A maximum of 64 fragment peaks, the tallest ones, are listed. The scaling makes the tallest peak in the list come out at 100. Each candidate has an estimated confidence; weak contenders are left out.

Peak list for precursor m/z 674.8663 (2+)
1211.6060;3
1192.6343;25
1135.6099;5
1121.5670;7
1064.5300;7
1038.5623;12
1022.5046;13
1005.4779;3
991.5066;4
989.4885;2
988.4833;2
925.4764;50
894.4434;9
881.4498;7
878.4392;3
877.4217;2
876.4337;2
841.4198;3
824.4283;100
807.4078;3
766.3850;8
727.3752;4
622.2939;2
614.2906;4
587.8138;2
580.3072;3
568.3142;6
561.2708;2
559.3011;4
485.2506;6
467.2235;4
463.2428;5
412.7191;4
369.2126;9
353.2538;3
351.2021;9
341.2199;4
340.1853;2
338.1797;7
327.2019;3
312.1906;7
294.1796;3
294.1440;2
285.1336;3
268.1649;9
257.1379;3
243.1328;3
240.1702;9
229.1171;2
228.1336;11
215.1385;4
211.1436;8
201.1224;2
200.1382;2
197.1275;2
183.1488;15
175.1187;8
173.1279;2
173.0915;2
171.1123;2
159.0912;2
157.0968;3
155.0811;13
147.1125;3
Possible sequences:
* [Carbamyl]-IGPITPLEFYR - confident
Molecular formula: C64H97N15O17
Precursor mass error: -0.5 ppm
Intensity explained: 68%
Observed mass: 1347.718 Da
Fragment assignments:
155.08 int. GP
157.10 b1+
175.12 y1+
183.15 int. PI-CO
197.13 int. IT-H2O
211.14 int. PI
215.14 int. IT
243.13 int. LE
268.16 int. GPI
294.18 int. PIT-H2O
312.19 int. PIT
338.18 y2+
340.19 int. PLE
369.21 int. GPIT
412.72 y6++
463.24 y7++
485.25 y3+
559.30 y9-H2O++
568.31 y9++
587.81 y10-H2O++
614.29 y4+
727.38 y5+
807.41 y6-NH3+
824.43 y6+
925.48 y7+
1038.56 y8+
1135.61 y9+
1192.63 y10+

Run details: Sample: Homo sapiens. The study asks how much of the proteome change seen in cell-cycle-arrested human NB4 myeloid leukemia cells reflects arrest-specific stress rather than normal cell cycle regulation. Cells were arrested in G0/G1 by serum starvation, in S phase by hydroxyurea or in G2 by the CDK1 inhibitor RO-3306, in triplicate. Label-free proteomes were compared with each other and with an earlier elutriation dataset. Sample conditions: strain: NB4; material: cells; medium: RPMI-1640; method: label-free nanoLC-MS/MS, Q Exactive, Top10 HCD. Cleavage enzyme: trypsin. Ions fragmented via HCD.